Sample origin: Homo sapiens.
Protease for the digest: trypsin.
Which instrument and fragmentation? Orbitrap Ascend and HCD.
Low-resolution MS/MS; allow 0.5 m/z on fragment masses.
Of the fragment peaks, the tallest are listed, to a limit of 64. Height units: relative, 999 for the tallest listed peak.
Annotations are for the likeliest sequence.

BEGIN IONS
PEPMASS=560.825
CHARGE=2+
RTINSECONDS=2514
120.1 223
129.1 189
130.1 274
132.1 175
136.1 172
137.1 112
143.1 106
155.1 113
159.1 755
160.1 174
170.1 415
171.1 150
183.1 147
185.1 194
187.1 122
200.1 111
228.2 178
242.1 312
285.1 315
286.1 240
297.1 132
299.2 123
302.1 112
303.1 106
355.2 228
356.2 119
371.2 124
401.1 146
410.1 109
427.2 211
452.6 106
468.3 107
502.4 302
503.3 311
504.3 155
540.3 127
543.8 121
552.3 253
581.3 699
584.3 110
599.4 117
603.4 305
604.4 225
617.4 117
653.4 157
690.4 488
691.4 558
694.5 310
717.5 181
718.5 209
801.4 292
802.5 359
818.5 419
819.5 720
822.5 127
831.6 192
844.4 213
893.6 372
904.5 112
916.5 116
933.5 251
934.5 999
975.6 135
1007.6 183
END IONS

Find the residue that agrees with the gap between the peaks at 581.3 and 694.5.
The spacing of 113.2 matches leucine or isoleucine (L/I), whose residue mass is 113.1.

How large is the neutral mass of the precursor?
Neutral mass: 1119.635 Da; formula: (m/z − 1.00728) × 2.

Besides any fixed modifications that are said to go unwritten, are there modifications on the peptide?
Yes, the peptide bears a heavy SILAC label on K10.

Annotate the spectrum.
155.1 y1, 200.1 a2, 228.2 b2, 299.2 b3, 371.2 y3, 410.1 b4-NH3, 427.2 b4, 540.3 b5, 581.3 y5, 694.5 y6, 822.5 y7, 893.6 y8, 1007.6 y9

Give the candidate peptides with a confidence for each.
1. INAQLPLTDK[Label:13C(6)15N(2)] (prob. 0.99)